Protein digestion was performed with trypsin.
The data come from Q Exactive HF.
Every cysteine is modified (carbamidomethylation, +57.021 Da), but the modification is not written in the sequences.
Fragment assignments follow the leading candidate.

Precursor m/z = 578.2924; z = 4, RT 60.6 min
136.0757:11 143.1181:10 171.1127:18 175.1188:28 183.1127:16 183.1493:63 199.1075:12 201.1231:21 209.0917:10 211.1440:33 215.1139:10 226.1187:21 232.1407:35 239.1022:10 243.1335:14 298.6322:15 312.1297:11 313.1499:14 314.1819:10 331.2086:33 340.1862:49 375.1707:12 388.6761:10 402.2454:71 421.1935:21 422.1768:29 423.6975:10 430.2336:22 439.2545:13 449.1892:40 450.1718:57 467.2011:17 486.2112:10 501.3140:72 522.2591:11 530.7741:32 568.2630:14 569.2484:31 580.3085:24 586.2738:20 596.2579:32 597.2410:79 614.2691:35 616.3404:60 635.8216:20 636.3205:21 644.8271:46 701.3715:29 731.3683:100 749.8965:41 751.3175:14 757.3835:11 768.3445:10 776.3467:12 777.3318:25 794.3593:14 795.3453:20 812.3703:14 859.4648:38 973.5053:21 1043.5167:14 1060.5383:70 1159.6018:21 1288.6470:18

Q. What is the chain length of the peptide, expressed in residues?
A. Peptide length = 21 residues.

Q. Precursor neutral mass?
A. It comes to 2309.140 Da, via (m/z − 1.00728) × 4.

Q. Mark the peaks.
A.
mz,ion
175.1188,y1 +R
232.1407,y2 +G
331.2086,y3 +V
402.2454,y4 +A
501.3140,y5 +V
616.3404,y6 +D
731.3683,y7 +D
859.4648,y8 +K
430.2336,y8(2+)
973.5053,y9 +N
1060.5383,y10 +S
530.7741,y10(2+)
1159.6018,y11 +V
580.3085,y11(2+)
1288.6470,y12 +E
644.8271,y12(2+)
701.3715,y13(2+) +L
749.8965,y14(2+) +P
467.2011,b4
614.2691,b5 +F
812.3703,b7 +PT
215.1139,y2-NH3
314.1819,y3-NH3
1043.5167,y10-NH3
522.2591,y10-NH3(2+)
635.8216,y12-H2O(2+)
636.3205,y12-NH3(2+)
312.1297,b3-H2O
449.1892,b4-H2O
450.1718,b4-NH3
596.2579,b5-H2O
597.2410,b5-NH3
298.6322,b5-H2O(2+)
794.3593,b7-H2O
795.3453,b7-NH3
586.2738,a5
143.1181,internal VA-CO
171.1127,internal VA
183.1493,internal PL-CO
199.1075,internal PT
211.1440,internal PL
243.1335,internal LE
340.1862,internal PLE
439.2545,internal PLEV
486.2112,internal SNHF

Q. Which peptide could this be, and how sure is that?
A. QSNHFPTPLEVSNKDDVAVGR
P(correct): 99%
Runners-up: none in contention

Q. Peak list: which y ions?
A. y1, y2, y3, y4, y5, y6, y7, y8, y9, y10, y11, y12, y13 and y14.

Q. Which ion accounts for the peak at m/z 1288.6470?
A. Identity of m/z 1288.6470: y12 - the last 12 residues (EVSNKDDVAVGR), charge 1+.

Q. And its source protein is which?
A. aspartate-semialdehyde dehydrogenase (KK1_015996, A0A151T381), residues 318 to 338.